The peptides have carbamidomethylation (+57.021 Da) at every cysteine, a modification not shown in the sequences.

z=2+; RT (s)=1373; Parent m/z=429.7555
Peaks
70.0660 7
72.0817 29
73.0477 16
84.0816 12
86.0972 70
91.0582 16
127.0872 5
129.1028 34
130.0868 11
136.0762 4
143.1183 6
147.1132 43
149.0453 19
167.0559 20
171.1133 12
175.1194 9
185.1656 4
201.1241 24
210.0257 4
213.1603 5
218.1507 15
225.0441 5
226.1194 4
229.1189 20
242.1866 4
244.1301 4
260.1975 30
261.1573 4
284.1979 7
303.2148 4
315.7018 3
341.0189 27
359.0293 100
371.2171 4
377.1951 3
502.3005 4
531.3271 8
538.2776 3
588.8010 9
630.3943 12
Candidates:
* VEVLDRK (confidence 0.95)
Mass error: -0.7 ppm
Matched intensity: 44%
Cleavages seen: 4 of 6
Source protein: Peptide-methionine (R)-S-oxide reductase (Esi_0075_0020, D7G6H6)
Protein positions: 197-203
Protein's organism: Ectocarpus siliculosus
Observed mass: 857.496 Da
Order not fixed by the main ion series: V1-E2, L4-D5
What each peak is: 86.0972 L/I immonium, 147.1132 y1+, 129.1028 y1-H2O+, 72.0817 V immonium, 201.1241 a2+, 229.1189 b2+, 84.0816 K-NH3 immonium, 630.3943 y5+, 130.0868 y1-NH3+, 531.3271 y4+, 303.2148 y2+, 371.2171 y6-H2O++, 315.7018 y5++

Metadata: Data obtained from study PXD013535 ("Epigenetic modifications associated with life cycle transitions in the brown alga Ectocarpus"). This sample is of Ectocarpus siliculosus origin. Sample conditions: strain: Ec32; material: histones from isolated nuclei; extract: acid-extracted histones, SDS-PAGE gel band, protease digest. Digestion of the proteins employed trypsin. Precursors were fragmented using HCD; instrument: Q Exactive HF-X.